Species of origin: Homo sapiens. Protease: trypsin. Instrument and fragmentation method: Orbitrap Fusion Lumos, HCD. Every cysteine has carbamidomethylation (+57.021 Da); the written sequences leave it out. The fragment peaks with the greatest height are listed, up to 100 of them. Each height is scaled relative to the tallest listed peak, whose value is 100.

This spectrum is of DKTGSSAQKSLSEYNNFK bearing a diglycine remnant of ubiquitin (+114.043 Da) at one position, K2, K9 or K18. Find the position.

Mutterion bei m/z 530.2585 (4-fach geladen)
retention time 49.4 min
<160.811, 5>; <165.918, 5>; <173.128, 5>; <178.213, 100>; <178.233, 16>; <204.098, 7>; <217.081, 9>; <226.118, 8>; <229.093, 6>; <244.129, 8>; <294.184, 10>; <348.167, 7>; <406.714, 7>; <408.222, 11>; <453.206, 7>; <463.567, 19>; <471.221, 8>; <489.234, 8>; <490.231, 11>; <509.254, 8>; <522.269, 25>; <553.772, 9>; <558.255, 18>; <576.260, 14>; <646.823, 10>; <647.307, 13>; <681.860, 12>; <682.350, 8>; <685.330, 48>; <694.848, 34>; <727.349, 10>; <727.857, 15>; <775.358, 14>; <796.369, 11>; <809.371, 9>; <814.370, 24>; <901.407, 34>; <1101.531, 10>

The modification is located at K9, i.e. DKTGSSAQK[GG]SLSEYNNFK. On the basis of b6 at 576.260, b7 at 647.307 and b8 at 775.358, the site that fits is K9, not K2. A modification at K9 accounts for y5 at 685.330, y6 at 814.370 and y7 at 901.407, whereas one at K18 does not.

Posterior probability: 99%
Annotated peaks:
y2: 294.184
y3: 408.222
y4: 522.269
y5: 685.330
y6: 814.370
y7: 901.407
y9: 1101.531
b2: 244.129
b5: 489.234
b6: 576.260
b7: 647.307
b8: 775.358
b9^2: 509.254
y6-H2O: 796.369
y11-H2O^2: 727.349
y11-NH3^2: 727.857
b2-H2O: 226.118
b5-H2O: 471.221
b6-H2O: 558.255
int(SE): 217.081
int(NN): 229.093